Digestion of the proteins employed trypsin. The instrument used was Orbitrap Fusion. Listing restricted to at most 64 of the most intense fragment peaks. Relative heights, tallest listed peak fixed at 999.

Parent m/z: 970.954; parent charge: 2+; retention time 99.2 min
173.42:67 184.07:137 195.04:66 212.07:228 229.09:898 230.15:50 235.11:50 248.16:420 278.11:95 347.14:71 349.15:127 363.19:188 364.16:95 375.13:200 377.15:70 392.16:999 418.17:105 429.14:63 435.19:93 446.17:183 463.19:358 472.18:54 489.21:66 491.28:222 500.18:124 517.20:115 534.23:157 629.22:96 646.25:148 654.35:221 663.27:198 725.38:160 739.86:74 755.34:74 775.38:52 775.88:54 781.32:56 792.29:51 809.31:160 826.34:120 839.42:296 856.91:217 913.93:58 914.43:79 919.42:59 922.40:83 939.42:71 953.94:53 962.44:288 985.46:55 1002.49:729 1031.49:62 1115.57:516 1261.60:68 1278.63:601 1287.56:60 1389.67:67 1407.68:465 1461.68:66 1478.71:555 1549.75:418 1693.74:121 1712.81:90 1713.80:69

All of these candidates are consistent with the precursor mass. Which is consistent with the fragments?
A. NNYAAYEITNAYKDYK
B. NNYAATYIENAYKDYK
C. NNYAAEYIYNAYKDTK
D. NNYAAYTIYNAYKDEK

(C)
Number of matched b and y ions: 16 for A, 12 for B, 26 for C and 13 for D.

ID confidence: confident, 99%
Peak annotations:
y2: 248.16
y3: 363.19
y4: 491.28
y5: 654.35
y6: 725.38
y7: 839.42
y8: 1002.49
y9: 1115.57
y10: 1278.63
y11: 1407.68
y12: 1478.71
y12²⁺: 739.86
y13: 1549.75
y13²⁺: 775.38
y14: 1712.81
y14²⁺: 856.91
y15²⁺: 913.93
b2: 229.09
b3: 392.16
b4: 463.19
b5: 534.23
b6: 663.27
b7: 826.34
b8: 939.42
b11: 1287.56
b14: 1693.74
y2-H2O: 230.15
y8-NH3: 985.46
y10-NH3: 1261.60
y11-H2O: 1389.67
y12-NH3: 1461.68
b2-NH3: 212.07
b3-NH3: 375.13
b4-NH3: 446.17
b5-NH3: 517.20
b6-NH3: 646.25
b7-NH3: 809.31
b8-NH3: 922.40
a3: 364.16
parent-NH3²⁺: 962.44
internal YA: 235.11
internal NY: 278.11
internal NYA: 349.15
internal YAAE: 435.19
y13²⁺ 13C: 775.88
y15²⁺ 13C: 914.43